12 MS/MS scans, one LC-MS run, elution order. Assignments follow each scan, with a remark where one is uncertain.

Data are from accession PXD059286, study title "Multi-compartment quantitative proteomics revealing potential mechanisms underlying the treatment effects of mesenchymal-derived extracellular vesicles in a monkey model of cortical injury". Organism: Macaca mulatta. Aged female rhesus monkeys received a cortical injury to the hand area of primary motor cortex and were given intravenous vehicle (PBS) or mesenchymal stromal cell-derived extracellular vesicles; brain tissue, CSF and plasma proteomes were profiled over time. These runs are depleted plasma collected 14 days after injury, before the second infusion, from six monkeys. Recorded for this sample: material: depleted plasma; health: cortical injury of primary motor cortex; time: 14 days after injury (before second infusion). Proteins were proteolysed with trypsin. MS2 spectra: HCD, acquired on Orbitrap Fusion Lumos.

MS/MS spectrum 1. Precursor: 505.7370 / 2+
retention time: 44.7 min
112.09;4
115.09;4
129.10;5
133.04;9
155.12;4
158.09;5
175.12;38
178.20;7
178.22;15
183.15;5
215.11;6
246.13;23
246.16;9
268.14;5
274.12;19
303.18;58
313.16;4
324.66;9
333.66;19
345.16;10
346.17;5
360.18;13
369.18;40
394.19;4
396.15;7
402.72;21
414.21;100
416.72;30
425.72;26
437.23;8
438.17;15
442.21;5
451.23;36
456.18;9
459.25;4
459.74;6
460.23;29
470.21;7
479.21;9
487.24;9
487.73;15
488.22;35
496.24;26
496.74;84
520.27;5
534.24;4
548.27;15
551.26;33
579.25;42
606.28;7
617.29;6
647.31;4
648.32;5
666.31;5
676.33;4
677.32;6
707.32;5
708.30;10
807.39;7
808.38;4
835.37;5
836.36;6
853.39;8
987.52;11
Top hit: C(+57.02)LAPLEGAR with an aluminium ion in place of three protons (+23.958 Da) (unlocalised)
ID confidence: 90%
Alternative assignments: none close
Marked peaks:
112.09 immonium R-NH3
133.04 a1
158.09 y1-NH3
175.12 y1
246.13 a2
246.16 y2
274.12 b2
303.18 y3
324.66 y6-H2O^2+
333.66 y6^2+
345.16 b3
360.18 y7-H2O^2+
369.18 y7^2+
416.72 y8-H2O^2+
425.72 y8^2+
438.17 y4-H2O
442.21 b4
456.18 y4
496.74 p-H2O^2+
666.31 y6
708.30 b6
836.36 b8

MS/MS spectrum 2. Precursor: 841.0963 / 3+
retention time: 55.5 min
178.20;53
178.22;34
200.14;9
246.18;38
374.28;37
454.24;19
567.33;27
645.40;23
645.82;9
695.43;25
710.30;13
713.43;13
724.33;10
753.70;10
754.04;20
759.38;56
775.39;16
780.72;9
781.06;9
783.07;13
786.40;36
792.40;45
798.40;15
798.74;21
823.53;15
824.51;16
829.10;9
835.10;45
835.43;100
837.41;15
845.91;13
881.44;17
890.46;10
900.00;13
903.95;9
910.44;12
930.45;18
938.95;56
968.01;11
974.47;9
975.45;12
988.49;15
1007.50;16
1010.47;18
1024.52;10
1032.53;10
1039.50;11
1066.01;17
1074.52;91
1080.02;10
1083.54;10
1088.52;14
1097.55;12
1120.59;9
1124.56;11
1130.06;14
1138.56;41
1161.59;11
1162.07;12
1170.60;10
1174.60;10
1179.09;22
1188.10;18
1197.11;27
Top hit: unidentified

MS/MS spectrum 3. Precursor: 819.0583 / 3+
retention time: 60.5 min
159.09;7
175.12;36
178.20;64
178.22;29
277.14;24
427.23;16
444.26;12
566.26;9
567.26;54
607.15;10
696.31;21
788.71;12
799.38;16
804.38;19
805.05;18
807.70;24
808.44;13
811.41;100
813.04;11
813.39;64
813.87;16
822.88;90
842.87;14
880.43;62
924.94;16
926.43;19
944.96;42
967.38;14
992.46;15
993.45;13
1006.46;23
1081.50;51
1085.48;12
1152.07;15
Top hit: HRTGDEIRYQC(+57.02)IN(+0.98)GFYPATR
ID confidence: 90%
Alternative assignments: none close
Precursor error: +1.3 ppm
Marked peaks:
175.12 y1
277.14 b2-NH3
427.23 y4-NH3
444.26 y4
567.26 b5
696.31 b6
811.41 y7
813.04 p-H2O^3+
813.39 p-NH3^3+
813.87 b13-H2O^2+
822.88 b13^2+
842.87 b14-NH3^2+
880.43 y14^2+
924.94 b15^2+
926.43 y8
944.96 y15^2+
1006.46 b16^2+
1081.50 y18^2+

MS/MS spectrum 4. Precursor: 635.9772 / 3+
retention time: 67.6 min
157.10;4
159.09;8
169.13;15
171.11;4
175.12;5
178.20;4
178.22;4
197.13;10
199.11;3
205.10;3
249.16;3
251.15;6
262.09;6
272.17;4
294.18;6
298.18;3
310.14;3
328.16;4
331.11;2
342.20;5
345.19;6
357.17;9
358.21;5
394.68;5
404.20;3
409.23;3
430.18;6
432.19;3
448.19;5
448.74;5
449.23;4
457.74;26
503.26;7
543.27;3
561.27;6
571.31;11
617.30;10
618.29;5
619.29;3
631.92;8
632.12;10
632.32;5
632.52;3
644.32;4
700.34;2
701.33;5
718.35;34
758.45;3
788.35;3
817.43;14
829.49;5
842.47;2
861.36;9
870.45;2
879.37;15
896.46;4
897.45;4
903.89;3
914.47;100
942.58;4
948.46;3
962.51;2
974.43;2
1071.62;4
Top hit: TC(+57.02)SVITC(+57.02)GIPVTNGTP(+15.99)GR
ID confidence: 75%
Alternative assignments: none close
Marked peaks:
169.13 internal-PV-CO
171.11 internal-GI
175.12 y1
197.13 internal-PV
262.09 b2
298.18 internal-PVT
331.11 b3-H2O
345.19 y3
430.18 b4-H2O
432.19 internal-ITC(+57.02)G
448.19 b4
448.74 y9-H2O^2+
449.23 y9-NH3^2+
457.74 y9^2+
503.26 y5
543.27 b5-H2O
561.27 b5
617.30 y6
700.34 y7-H2O
701.33 y7-NH3
718.35 y7
861.36 b8-H2O
879.37 b8
896.46 y9-H2O
897.45 y9-NH3
914.47 y9

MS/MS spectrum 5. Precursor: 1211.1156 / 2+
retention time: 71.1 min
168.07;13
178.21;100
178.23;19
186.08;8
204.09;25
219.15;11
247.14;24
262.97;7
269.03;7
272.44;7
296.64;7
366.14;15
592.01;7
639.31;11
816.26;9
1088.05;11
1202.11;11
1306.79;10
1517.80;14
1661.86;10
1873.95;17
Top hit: VFVSNPDGSPADRVLVQSQNYK at M+1
ID confidence: 60%
Alternative assignments: none close
Marked peaks:
219.15 a2
247.14 b2
639.31 y5
1202.11 p-NH3^2+
1517.80 y13
1661.86 y15
1873.95 y17

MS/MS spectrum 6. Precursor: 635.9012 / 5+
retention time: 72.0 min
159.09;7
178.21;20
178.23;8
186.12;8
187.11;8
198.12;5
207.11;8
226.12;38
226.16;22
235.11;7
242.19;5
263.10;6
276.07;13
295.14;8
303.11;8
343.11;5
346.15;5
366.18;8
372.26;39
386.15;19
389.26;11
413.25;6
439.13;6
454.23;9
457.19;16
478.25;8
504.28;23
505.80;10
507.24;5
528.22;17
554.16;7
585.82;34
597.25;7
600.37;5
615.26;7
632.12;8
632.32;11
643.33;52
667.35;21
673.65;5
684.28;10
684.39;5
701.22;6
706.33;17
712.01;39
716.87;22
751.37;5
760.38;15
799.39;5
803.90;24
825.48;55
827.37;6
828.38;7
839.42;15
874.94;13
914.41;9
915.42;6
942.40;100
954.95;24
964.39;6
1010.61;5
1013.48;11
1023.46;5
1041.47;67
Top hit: KLFDYC(+57.02)DVPQC(+57.02)AASSFDC(+57.02)GKPQVEPKK at M+1
ID confidence: 99%
Alternative assignments: none close
Source protein: Plasminogen (PLG, P12545)
Protein positions: 550-576
Marked peaks:
186.12 b3-H2O^2+
198.12 internal-PQ-CO
207.11 internal-SF-CO
226.12 internal-PQ
226.16 internal-KP
235.11 internal-SF
242.19 b2
263.10 internal-FD
276.07 internal-C(+57.02)D
303.11 internal-C(+57.02)AA
346.15 internal-C(+57.02)GK
372.26 y3
386.15 internal-PQC(+57.02)
389.26 b3
413.25 y7^2+
439.13 internal-DYC(+57.02)
454.23 internal-PQVE
457.19 internal-PQC(+57.02)A
478.25 y12^3+
504.28 b4
505.80 y9^2+
528.22 internal-PQC(+57.02)AA
554.16 internal-DYC(+57.02)D
585.82 y10^2+
600.37 y5
615.26 internal-PQC(+57.02)AAS
643.33 y11^2+
667.35 b5
712.01 y19^3+
716.87 y12^2+
751.37 y13-H2O^2+
760.38 y13^2+
803.90 y14^2+
825.48 y7
839.42 y15^2+
874.94 y16^2+
914.41 a7
942.40 b7
954.95 y17^2+
1010.61 y9
1013.48 a8
1023.46 b8-H2O
1041.47 b8

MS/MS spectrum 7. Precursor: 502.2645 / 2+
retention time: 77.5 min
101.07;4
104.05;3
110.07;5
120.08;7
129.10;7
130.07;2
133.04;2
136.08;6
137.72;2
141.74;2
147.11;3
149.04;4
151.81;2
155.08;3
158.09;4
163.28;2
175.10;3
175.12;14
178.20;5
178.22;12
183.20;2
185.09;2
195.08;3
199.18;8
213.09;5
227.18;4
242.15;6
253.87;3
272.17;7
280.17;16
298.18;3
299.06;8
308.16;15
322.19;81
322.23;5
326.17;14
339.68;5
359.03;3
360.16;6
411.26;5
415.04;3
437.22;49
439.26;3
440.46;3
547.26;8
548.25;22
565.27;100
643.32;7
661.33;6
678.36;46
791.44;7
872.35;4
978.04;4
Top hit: (-18.01)-ETLLQDFR
ID confidence: 70%
Alternative assignments: none close
Marked peaks:
101.07 immonium Q
120.08 immonium F
158.09 y1-NH3
175.12 y1
185.09 a2
195.08 b2-H2O
199.18 internal-LL-CO
213.09 b2
227.18 internal-LL
242.15 internal-LQ
298.18 a3
308.16 b3-H2O
322.19 y2
326.17 b3
339.68 y5^2+
411.26 a4
437.22 y3
439.26 b4
547.26 y4-H2O
548.25 y4-NH3
565.27 y4
661.33 y5-NH3
678.36 y5
791.44 y6

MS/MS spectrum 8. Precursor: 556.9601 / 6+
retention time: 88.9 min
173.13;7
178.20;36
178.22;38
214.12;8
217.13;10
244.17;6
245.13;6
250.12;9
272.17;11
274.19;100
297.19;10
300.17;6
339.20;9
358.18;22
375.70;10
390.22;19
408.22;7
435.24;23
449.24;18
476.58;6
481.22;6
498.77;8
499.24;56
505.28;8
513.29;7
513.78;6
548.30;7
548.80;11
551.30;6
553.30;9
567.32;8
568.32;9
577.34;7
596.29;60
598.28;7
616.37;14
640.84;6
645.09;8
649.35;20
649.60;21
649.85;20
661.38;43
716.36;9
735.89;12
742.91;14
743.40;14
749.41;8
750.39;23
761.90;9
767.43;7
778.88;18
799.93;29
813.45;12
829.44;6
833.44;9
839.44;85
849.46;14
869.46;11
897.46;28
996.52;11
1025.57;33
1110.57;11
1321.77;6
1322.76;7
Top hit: (-18.01)-EVKC(+57.02)PFPLRPDNGFVNYPAKPVLYYKDK
ID confidence: 40%
Alternative assignments: none close
Marked peaks:
250.12 b4^2+
297.19 internal-PAK
339.20 b3
481.22 b4-H2O
499.24 b4
513.29 y8^2+
553.30 y4
568.32 y9-H2O^2+
577.34 y9^2+
596.29 b5
661.38 y11^2+
716.36 y5
742.91 y12^2+
799.93 y13^2+
829.44 y6
849.46 y14^2+
1025.57 y8
1321.77 y11
1322.76 y11 M+1

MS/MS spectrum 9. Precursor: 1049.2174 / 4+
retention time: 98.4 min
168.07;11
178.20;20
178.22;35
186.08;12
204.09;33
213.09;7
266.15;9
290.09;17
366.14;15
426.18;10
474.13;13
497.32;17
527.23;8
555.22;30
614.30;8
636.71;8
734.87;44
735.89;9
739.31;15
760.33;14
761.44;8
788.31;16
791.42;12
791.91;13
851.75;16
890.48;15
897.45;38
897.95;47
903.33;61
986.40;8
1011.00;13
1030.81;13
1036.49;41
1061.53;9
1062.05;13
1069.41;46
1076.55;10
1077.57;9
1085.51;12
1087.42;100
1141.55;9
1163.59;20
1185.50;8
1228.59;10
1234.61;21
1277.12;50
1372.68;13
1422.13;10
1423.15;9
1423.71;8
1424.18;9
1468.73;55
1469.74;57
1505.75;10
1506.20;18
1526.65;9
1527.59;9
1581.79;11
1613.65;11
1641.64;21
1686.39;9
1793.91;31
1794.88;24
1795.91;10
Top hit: C(+39.99)GADSKWDPSPPAC(+57.02)EPSSC(+57.02)TNLPDIPHASWETYPRPK
ID confidence: 70%
Alternative assignments: none close
Marked peaks:
213.09 internal-DP
266.15 internal-PPA
426.18 internal-PPAC(+57.02)
474.13 b5
497.32 y4
555.22 internal-PPAC(+57.02)E
734.87 y12^2+
761.44 y6
788.31 b7
791.42 y13^2+
851.75 y22^3+
890.48 y7
897.45 y15^2+
897.95 y15^2+ M+1
903.33 b8
1011.00 y17^2+
1036.49 y27^3+
1061.53 y18^2+
1069.41 b10-H2O
1076.55 y8
1087.42 b10
1141.55 y19^2+
1163.59 y9
1228.59 y21^2+
1234.61 y10
1277.12 y22^2+
1468.73 y12
1469.74 y12 M+1
1641.64 b15
1793.91 y15

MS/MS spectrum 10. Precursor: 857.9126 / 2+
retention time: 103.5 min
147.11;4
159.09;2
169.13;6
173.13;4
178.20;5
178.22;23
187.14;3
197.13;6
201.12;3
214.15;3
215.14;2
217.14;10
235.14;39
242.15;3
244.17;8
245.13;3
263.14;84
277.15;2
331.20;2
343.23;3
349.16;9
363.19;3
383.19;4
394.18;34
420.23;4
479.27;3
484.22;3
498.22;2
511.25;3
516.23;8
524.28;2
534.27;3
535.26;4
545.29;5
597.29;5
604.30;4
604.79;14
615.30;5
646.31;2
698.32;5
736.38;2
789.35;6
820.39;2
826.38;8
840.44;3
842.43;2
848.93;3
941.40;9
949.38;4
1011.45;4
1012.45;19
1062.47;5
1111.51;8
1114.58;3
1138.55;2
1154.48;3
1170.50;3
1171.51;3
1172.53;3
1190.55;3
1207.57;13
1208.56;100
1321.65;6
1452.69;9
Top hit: YVMLPVADQYN(+0.98)C(+57.02)IK
ID confidence: 98%
Alternative assignments: none close
Precursor error: +0.0 ppm
Marked peaks:
147.11 y1
169.13 internal-PV-CO
197.13 internal-PV
235.14 a2
245.13 b2-H2O
263.14 b2
383.19 internal-PVAD
394.18 b3
420.23 y3
511.25 internal-PVADQ
535.26 y4
604.79 y10^2+
698.32 y5
826.38 y6
941.40 y7
1012.45 y8
1111.51 y9
1190.55 y10-H2O
1208.56 y10
1321.65 y11
1452.69 y12

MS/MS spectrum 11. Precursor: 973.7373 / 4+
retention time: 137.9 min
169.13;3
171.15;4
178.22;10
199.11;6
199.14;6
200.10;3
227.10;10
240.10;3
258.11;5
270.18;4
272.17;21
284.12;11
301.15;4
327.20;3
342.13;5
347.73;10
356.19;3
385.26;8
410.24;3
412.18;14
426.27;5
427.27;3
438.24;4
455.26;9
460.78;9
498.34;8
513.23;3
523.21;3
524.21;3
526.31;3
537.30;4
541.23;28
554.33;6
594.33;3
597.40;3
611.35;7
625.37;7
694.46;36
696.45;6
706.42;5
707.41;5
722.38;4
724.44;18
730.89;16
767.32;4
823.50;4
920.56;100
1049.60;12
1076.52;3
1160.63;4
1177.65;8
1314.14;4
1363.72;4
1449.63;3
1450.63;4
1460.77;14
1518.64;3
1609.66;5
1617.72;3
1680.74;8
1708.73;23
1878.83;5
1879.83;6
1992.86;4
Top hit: VVAQGVGIPEDSIFTMADRGEC(+57.02)VPGEQEPEPVLIPR
ID confidence: 40%
Alternative assignments: none close
Marked peaks:
171.15 a2
199.11 internal-PE-CO
199.14 b2
200.10 internal-AQ
227.10 internal-PE
240.10 internal-EQ-H2O
258.11 internal-EQ
270.18 b3
272.17 y2
284.12 internal-PGE
327.20 internal-GVGI
342.13 internal-PED
347.73 y6^2+
356.19 internal-VAQG
385.26 y3
412.18 internal-PGEQ
427.27 a5
438.24 b5-NH3
455.26 b5
460.78 y8^2+
498.34 y4
537.30 b6-NH3
541.23 internal-PGEQE
554.33 b6
594.33 b7-NH3
611.35 b7
694.46 y6
706.42 b8-H2O
707.41 b8-NH3
722.38 y13-NH3^2+
724.44 b8
730.89 y13^2+
823.50 y7
920.56 y8
1049.60 y9
1160.63 y10-NH3
1177.65 y10
1314.14 y23^2+
1363.72 y12
1460.77 y13

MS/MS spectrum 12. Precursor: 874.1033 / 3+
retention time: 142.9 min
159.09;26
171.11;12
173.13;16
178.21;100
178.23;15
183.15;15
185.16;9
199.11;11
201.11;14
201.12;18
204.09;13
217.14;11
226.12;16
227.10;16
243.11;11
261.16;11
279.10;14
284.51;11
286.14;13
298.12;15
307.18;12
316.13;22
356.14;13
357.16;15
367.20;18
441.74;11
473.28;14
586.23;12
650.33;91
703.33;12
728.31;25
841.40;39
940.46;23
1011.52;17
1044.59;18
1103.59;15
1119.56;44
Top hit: PETEEAALVAVDYINQNLPWGYK
ID confidence: 90%
Alternative assignments: none close
Precursor error: +0.9 ppm
Marked peaks:
159.09 immonium W
171.11 internal-VA
199.11 a2
227.10 b2
243.11 internal-NQ
286.14 internal-AVD
367.20 y3
586.23 b5
650.33 y5
728.31 b7
841.40 b8
940.46 b9
1119.56 y9